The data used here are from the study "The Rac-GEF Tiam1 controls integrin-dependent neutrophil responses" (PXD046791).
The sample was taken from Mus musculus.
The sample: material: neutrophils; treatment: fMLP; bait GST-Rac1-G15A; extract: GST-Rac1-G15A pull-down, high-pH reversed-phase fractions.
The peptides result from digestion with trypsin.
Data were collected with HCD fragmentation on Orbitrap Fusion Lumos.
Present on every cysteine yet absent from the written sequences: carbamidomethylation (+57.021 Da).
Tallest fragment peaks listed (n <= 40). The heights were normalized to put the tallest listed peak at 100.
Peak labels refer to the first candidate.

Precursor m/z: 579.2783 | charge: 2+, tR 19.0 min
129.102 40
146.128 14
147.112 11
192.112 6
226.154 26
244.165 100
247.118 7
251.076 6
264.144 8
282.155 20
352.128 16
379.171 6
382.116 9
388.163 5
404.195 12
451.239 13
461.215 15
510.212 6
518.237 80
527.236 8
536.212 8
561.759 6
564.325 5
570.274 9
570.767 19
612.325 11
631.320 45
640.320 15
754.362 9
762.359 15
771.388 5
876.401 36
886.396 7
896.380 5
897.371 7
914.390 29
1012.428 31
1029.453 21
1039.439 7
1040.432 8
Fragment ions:
y1 147.112
y2 244.165
y3 404.195
y4 461.215
y5 518.237
y6 631.320
y7 762.359
y8 876.401
y9 1029.453
b2 282.155
b4 527.236
b5 640.320
b7 754.362
b8 914.390
y1-H2O 129.102
y2-H2O 226.154
y9-NH3 1012.428
b2-H2O 264.144
b3-NH3 379.171
b4-NH3 510.212
b8-H2O 896.380
b8-NH3 897.371
a5 612.325
a8 886.396
prec-H2O 2+ 570.274
prec-NH3 2+ 570.767
LGGC internal 388.163
Proposed peptides:
1. KH(+15.99)NMLGGCPK (99%)
Modifications: oxidation on H2; Chemical formula: C47H80N16O14S2; Share of listed intensity explained: 84%; Cleavages seen: 9 of 9; From protein: Glutathione S-transferase class-mu 26 kDa isozyme (P08515); Protein's organism: Schistosoma japonicum; Peptide ends: one end was not made by the enzyme